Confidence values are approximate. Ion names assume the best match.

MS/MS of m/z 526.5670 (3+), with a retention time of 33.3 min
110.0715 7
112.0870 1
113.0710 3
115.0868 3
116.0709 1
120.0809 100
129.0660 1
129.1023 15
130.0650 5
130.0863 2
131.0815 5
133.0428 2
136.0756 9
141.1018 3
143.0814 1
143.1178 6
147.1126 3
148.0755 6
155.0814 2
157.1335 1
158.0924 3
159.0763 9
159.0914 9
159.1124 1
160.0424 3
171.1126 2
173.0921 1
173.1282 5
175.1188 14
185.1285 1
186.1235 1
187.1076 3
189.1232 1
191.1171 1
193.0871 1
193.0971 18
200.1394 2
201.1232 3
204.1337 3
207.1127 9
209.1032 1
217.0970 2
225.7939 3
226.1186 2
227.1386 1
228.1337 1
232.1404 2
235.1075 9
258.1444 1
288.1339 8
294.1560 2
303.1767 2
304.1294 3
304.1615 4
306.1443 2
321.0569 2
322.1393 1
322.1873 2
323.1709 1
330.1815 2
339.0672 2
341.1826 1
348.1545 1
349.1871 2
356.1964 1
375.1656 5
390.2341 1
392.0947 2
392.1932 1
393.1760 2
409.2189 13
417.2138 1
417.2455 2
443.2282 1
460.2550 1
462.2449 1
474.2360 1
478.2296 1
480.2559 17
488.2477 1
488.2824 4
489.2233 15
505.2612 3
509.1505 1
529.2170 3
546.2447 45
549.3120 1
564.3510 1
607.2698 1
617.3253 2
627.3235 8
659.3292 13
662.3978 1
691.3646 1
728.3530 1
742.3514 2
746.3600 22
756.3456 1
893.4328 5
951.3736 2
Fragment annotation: 112.0870 -> imm. R-NH3, 120.0809 -> imm. F, 136.0756 -> imm. Y, 158.0924 -> y1-NH3+, 175.1188 -> y1+, 193.0971 -> a1+, 288.1339 -> internal FAS-H2O, 306.1443 -> internal FAS, 322.1873 -> y2+, 349.1871 -> b2+, 392.1932 -> y3-NH3+, 409.2189 -> y3+, 462.2449 -> y4-H2O+, 478.2296 -> b3+, 480.2559 -> y4+, 607.2698 -> b4+, 627.3235 -> y5+, 742.3514 -> y6+, 951.3736 -> b7+
Proposed peptide: [Carbamidomethyl]-YKEENDDFASFR
P(correct): 0.65
Next best: YK[Carbamidomethyl]EENDDFASFR (0.05)
Positional isomers that this scan does not fully resolve.

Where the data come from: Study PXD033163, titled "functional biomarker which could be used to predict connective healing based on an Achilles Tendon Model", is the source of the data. Sample origin: Homo sapiens. Tendon biopsies from patients with acute Achilles tendon rupture taken during surgical repair were profiled by label-free proteomics to find proteins prognostic of good versus poor 1-year patient-reported and functional outcome. The candidate eEF2 was then studied by gene silencing in fibroblasts. Experimental condition: material: Achilles tendon biopsy; clinical group: acute Achilles tendon rupture; method: C18 nanoLC, Q Exactive HF, data-dependent HCD. The protein sample was treated with trypsin for digestion. Fragmentation type: HCD.